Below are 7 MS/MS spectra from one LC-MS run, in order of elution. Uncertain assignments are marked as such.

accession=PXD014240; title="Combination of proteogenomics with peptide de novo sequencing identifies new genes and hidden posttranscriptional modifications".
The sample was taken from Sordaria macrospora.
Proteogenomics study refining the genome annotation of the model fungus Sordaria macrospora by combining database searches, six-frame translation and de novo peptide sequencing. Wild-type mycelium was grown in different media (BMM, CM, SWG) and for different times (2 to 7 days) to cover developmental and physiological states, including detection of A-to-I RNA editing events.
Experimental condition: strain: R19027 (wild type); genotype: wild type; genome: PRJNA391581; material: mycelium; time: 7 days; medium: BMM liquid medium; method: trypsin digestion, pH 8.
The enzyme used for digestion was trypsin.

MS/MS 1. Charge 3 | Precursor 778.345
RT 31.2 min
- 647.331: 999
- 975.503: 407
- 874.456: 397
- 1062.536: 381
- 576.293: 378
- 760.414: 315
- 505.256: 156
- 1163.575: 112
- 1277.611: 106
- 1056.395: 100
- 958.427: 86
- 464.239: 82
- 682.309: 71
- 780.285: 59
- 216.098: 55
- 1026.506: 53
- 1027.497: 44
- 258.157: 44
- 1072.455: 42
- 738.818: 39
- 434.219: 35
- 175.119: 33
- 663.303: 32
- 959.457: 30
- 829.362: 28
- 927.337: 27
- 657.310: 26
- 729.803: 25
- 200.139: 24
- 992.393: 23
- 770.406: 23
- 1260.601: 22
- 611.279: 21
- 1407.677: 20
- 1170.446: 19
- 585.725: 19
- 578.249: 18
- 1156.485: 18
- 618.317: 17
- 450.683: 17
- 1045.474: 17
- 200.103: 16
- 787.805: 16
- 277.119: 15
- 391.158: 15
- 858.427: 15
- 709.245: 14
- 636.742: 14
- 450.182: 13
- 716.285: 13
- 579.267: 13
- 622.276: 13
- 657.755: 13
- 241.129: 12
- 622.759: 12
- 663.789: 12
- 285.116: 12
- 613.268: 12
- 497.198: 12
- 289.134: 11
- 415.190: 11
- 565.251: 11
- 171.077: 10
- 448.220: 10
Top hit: unidentified
Measured neutral mass: 2332.013 Da

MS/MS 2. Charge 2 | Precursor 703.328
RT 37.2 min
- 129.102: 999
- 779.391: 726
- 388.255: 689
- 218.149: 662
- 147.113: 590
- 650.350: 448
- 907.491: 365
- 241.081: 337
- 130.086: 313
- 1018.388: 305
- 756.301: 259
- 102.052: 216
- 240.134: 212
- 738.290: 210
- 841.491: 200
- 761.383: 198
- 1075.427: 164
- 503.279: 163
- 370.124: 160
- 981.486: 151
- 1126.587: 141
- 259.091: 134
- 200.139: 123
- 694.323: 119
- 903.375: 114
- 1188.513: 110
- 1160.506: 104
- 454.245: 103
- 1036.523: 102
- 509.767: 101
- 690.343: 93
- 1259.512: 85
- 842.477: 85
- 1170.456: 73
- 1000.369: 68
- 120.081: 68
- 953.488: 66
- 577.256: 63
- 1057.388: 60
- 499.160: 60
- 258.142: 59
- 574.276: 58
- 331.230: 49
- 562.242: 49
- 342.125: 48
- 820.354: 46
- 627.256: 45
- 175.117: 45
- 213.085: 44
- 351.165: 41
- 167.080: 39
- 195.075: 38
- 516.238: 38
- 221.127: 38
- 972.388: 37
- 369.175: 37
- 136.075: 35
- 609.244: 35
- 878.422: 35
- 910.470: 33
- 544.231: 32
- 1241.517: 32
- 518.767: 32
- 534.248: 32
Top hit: EEE[-18.0106]EKEFDGLAK (confidence 0.85)
Modifications: dehydration on E3
Taxon: Sordaria macrospora
Measured neutral mass: 1404.641 Da
Peaks accounted for:
120.081 → imm(F)
129.102 → y1-H2O
130.086 → y1-NH3
147.113 → y1
200.139 → y2-H2O
218.149 → y2
240.134 → internal EK-H2O
241.081 → b2-H2O
258.142 → internal EK
259.091 → b2
331.230 → y3
342.125 → a3
351.165 → internal E[-18.0106]EK-H2O
369.175 → internal E[-18.0106]EK
370.124 → b3
388.255 → y4
454.245 → y8++
499.160 → b4
503.279 → y5
509.767 → y9-H2O++
518.767 → y9++
574.276 → y10++
609.244 → b5-H2O
627.256 → b5
650.350 → y6
694.323 → precursor-H2O++
738.290 → b6-H2O
756.301 → b6
761.383 → y7-H2O
779.391 → y7
903.375 → b7
907.491 → y8
1000.369 → b8-H2O
1018.388 → b8
1036.523 → y9
1075.427 → b9
1160.506 → a10
1188.513 → b10
1241.517 → b11-H2O

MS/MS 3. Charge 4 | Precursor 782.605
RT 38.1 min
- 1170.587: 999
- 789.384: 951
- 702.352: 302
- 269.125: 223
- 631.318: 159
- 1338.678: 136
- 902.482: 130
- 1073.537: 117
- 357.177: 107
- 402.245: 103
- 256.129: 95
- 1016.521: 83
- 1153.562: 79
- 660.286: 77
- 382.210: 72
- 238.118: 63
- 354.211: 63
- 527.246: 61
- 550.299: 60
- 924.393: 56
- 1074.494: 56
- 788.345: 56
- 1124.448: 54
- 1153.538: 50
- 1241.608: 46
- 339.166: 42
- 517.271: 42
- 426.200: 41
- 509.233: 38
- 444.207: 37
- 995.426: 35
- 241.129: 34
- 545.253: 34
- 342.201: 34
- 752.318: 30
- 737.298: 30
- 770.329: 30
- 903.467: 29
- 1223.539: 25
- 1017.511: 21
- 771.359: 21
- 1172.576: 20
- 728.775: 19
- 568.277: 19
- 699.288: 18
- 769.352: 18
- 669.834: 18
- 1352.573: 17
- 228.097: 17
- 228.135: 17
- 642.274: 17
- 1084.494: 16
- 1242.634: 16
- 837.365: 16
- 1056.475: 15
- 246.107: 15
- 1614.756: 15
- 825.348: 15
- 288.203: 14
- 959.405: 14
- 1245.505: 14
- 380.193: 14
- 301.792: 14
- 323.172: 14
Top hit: PSATSTN[+0.9840]GANGNGNGNGASASPAPGNLSANDNIR selected as M+1 (confidence 0.90)
Modifications: deamidation on N7
Taxon: Sordaria macrospora
Measured neutral mass: 3126.391 Da (M+1 peak)
Peaks accounted for:
228.097 → internal SAS-H2O
228.135 → a3
238.118 → b3-H2O
246.107 → internal SAS
256.129 → b3
269.125 → internal PGN
288.203 → y2
323.172 → internal PAPG
339.166 → b4-H2O
357.177 → b4
382.210 → internal PGNL
402.245 → y3
426.200 → b5-H2O
444.207 → b5
517.271 → y4
527.246 → b6-H2O
545.253 → b6
550.299 → internal PAPGNL
631.318 → y5
642.274 → b7-H2O
660.286 → b7
669.834 → y13++
699.288 → b8-H2O
702.352 → y6
770.329 → b9-H2O
771.359 → y7-H2O
788.345 → b9
789.384 → y7
902.482 → y8
959.405 → b11
1016.521 → y9
1073.537 → y10
1084.494 → y23++
1153.562 → y11-NH3
1170.587 → y11
1241.608 → y12
1338.678 → y13

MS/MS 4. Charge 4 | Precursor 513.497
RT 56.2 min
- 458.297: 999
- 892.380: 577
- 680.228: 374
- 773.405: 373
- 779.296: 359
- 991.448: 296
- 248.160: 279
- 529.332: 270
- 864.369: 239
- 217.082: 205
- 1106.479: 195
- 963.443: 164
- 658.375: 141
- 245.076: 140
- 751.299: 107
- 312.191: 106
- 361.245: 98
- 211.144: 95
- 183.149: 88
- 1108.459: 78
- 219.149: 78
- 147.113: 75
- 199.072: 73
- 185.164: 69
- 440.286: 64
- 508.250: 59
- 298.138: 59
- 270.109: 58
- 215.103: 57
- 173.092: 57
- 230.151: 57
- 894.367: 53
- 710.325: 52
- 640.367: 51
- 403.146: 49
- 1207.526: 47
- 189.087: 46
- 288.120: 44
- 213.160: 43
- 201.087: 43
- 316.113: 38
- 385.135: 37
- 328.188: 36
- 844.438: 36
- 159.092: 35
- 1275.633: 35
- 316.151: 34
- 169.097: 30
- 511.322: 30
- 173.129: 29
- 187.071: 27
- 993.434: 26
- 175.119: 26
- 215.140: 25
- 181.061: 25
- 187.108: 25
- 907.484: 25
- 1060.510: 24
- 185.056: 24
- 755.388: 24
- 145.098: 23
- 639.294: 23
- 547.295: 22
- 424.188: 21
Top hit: RWC[+119.0041]DVLVDTADEAPLTK (confidence 0.85)
Modifications: cysteinylation on C3
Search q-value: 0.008
Taxon: Sordaria macrospora
Measured neutral mass: 2049.959 Da
Peaks accounted for:
145.098 → internal TA-CO
147.113 → y1
159.092 → imm(W)
169.097 → internal AP
173.092 → internal TA
183.149 → internal PL-CO
185.164 → internal VL-CO
187.071 → internal AD
187.108 → internal DV-CO
189.087 → internal DT-CO
199.072 → internal DT-H2O
201.087 → internal EA
211.144 → internal PL
213.160 → internal VL
215.103 → internal DV
215.140 → internal LT
217.082 → internal DT
230.151 → y2-H2O
245.076 → internal DE
248.160 → y2
270.109 → internal DTA-H2O
288.120 → internal DTA
298.138 → internal EAP
312.191 → internal PLT
316.113 → internal ADE
316.151 → internal VDT
328.188 → internal DVL
361.245 → y3
403.146 → internal DTAD
440.286 → y4-H2O
458.297 → y4
511.322 → y5-H2O
529.332 → y5
640.367 → y6-H2O
658.375 → y6
680.228 → b4
751.299 → a5
755.388 → y7-H2O
773.405 → y7
779.296 → b5
844.438 → y8
892.380 → b6
991.448 → b7
1060.510 → y10
1106.479 → b8
1207.526 → b9

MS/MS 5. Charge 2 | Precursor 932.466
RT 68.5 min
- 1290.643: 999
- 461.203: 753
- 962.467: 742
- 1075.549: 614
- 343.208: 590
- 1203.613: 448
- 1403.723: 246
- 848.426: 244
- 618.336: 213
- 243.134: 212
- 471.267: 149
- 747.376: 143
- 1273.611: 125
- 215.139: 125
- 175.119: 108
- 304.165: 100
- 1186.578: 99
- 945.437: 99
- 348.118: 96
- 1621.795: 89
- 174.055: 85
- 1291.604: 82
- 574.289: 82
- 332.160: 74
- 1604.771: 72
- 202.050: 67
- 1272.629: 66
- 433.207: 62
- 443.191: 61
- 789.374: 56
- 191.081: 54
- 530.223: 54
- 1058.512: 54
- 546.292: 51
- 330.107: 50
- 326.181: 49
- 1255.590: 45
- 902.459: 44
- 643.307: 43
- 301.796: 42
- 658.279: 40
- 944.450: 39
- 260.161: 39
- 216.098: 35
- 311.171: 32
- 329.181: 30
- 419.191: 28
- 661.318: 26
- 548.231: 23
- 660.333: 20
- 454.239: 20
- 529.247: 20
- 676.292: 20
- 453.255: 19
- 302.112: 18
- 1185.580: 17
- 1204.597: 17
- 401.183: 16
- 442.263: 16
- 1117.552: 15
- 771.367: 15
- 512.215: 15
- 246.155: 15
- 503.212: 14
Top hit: IEW[+31.9898]LSQLNTEFQPAR (confidence 0.90)
Modifications: dioxidation on W3
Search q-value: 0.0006
Taxon: Sordaria macrospora
Measured neutral mass: 1862.917 Da
Peaks accounted for:
175.119 → y1
215.139 → a2
216.098 → internal SQ
243.134 → b2
246.155 → y2
304.165 → internal W[+31.9898]L-CO
311.171 → internal LSQ-H2O
326.181 → y3-NH3
329.181 → internal LSQ
330.107 → internal EW[+31.9898]-H2O
332.160 → internal W[+31.9898]L
343.208 → y3
348.118 → internal EW[+31.9898]
401.183 → internal W[+31.9898]LS-H2O
419.191 → internal W[+31.9898]LS
433.207 → a3
442.263 → internal LSQL
443.191 → b3-H2O
453.255 → y4-H2O
454.239 → y4-NH3
461.203 → b3
471.267 → y4
546.292 → a4
548.231 → internal EW[+31.9898]LS
574.289 → b4
618.336 → y5
643.307 → b5-H2O
661.318 → b5
747.376 → y6
771.367 → b6-H2O
789.374 → b6
848.426 → y7
902.459 → b7
944.450 → y8-H2O
945.437 → y8-NH3
962.467 → y8
1075.549 → y9
1117.552 → b9
1186.578 → y10-NH3
1203.613 → y10
1272.629 → y11-H2O
1273.611 → y11-NH3
1290.643 → y11
1403.723 → y12
1604.771 → y13-NH3
1621.795 → y13

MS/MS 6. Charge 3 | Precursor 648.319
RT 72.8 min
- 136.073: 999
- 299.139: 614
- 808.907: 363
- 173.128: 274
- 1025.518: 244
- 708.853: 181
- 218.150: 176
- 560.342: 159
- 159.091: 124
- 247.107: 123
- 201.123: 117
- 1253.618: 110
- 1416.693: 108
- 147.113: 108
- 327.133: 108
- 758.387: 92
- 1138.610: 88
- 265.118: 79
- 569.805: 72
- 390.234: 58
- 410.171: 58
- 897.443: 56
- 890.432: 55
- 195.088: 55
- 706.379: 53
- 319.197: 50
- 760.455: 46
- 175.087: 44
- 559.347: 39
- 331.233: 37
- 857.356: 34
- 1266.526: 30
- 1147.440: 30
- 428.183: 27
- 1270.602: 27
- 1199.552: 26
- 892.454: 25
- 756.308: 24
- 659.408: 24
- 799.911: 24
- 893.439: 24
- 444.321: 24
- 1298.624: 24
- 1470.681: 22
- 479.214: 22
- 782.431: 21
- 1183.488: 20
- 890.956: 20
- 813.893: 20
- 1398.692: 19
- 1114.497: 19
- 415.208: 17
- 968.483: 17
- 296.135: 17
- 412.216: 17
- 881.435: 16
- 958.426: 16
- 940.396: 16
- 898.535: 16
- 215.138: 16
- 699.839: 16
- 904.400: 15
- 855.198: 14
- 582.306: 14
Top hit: YYTVYDLGADTVGIATAK, carrying a sodium ion in place of a proton (+21.982 Da) at an undetermined site (confidence 0.90)
Taxon: Sordaria macrospora
Measured neutral mass: 1941.935 Da
Peaks accounted for:
136.073 → imm(Y)
147.113 → y1
201.123 → y2-NH3
218.150 → y2
247.107 → internal YT-H2O
265.118 → internal YT
299.139 → a2
319.197 → y3
327.133 → b2
390.234 → y4
410.171 → b3-H2O
428.183 → b3
479.214 → internal TVYD
560.342 → y6
569.805 → y12++
659.408 → y7
699.839 → y14-H2O++
708.853 → y14++
758.387 → y15++
760.455 → y8
799.911 → y16-H2O++
808.907 → y16++
881.435 → y17-H2O++
890.432 → y17++
1025.518 → y11
1138.610 → y12
1183.488 → b10
1253.618 → y13
1266.526 → b11-H2O
1398.692 → y14-H2O
1416.693 → y14

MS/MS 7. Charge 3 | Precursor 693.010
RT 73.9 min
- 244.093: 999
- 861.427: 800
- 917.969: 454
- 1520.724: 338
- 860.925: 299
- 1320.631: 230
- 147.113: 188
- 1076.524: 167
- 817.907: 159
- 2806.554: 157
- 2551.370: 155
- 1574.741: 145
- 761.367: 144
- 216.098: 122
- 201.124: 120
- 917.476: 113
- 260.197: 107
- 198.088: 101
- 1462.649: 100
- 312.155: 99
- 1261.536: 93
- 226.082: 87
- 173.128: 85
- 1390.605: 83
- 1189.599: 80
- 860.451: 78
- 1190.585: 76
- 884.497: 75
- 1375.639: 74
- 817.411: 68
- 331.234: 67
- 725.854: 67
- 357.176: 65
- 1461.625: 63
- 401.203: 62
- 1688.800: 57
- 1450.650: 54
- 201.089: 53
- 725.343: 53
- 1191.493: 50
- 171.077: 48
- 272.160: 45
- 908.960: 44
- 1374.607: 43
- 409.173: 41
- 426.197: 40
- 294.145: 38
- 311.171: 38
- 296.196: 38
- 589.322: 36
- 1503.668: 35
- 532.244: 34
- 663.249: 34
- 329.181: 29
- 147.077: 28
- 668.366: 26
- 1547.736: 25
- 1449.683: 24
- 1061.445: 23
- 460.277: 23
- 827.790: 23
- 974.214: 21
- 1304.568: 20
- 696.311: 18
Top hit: N[+0.9840]QISLAEMITDRDEEALK (confidence 0.60) / NQ[+0.9840]ISLAEMITDRDEEALK (confidence 0.30)
Taxon: Sordaria macrospora
Measured neutral mass: 2076.008 Da
Peaks accounted for under the best match:
147.113 → y1
173.128 → internal IS-CO
201.089 → internal AE
201.124 → internal IS
216.098 → a2
226.082 → b2-H2O
244.093 → b2
260.197 → y2
272.160 → internal SLA
329.181 → a3
331.234 → y3
357.176 → b3
401.203 → internal SLAE
426.197 → b4-H2O
460.277 → y4
589.322 → y5
725.343 → y12++
817.411 → y14++
860.451 → y7
860.925 → y15++
908.960 → y16-NH3++
917.476 → y16++
1076.524 → y9
1189.599 → y10
1320.631 → y11
1449.683 → y12
1520.724 → y13